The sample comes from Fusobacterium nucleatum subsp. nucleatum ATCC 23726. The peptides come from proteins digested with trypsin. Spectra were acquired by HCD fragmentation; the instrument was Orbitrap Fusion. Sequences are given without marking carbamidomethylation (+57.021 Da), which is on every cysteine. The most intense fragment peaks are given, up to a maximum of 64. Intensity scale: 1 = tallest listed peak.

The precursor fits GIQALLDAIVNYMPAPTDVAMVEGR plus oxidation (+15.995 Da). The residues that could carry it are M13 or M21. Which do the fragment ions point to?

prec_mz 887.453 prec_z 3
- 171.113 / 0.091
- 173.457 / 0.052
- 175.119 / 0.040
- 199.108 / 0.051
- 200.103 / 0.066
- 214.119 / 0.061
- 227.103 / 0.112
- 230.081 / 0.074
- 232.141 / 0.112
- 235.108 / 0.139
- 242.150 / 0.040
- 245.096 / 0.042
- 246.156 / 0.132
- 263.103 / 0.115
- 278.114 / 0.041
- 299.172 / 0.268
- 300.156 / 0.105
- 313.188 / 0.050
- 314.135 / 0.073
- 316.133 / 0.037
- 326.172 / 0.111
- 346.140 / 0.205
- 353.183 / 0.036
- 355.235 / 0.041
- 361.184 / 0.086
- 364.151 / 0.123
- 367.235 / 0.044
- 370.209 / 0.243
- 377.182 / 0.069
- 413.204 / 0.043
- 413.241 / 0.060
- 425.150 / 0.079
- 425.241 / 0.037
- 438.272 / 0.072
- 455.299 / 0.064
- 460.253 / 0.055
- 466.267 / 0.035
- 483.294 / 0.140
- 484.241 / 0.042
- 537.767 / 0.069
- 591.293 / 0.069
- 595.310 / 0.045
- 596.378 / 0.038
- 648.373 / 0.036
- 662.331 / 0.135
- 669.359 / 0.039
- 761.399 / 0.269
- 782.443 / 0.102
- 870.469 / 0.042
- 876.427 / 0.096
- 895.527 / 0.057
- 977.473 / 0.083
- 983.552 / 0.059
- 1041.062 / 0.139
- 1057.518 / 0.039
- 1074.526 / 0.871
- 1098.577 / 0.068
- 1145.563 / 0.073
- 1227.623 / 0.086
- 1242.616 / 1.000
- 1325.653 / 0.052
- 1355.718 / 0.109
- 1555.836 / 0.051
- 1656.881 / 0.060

On the basis of y7 at 761.399, y10 at 1074.526 and y12 at 1242.616, the site that fits is M13, not M21. Site assignment: M13 (GIQALLDAIVNYM[Oxidation]PAPTDVAMVEGR).

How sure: near certain, 99%
Labelled peaks: y12 (1242.616), y10 (1074.526), y7 (761.399), b3 (299.172), b4 (370.209), b5 (483.294), y6 (662.331), y2 (232.141), int LDA (300.156), b8 (782.443), y8 (876.427), b2 (171.113), y3 (361.184), y9 (977.473), int NYM[Oxidation] (425.150), y11 (1145.563), int PTD (314.135), int VNY (377.182), y10 2+ (537.767), y5 (591.293), int QA (200.103), a5 (455.299), int VN (214.119), int ALLD (413.241), b9 (895.527), y4 (460.253), y13-CH4SO (1325.653), int PT (199.108), int IQA (313.188), int PTDV (413.204), int M[Oxidation]P (245.096), int PTDVA (484.241), int NY (278.114), y1 (175.119), int IQ (242.150), b6 (596.378), int M[Oxidation]PA (316.133), b4-NH3 (353.183), b5-NH3 (466.267)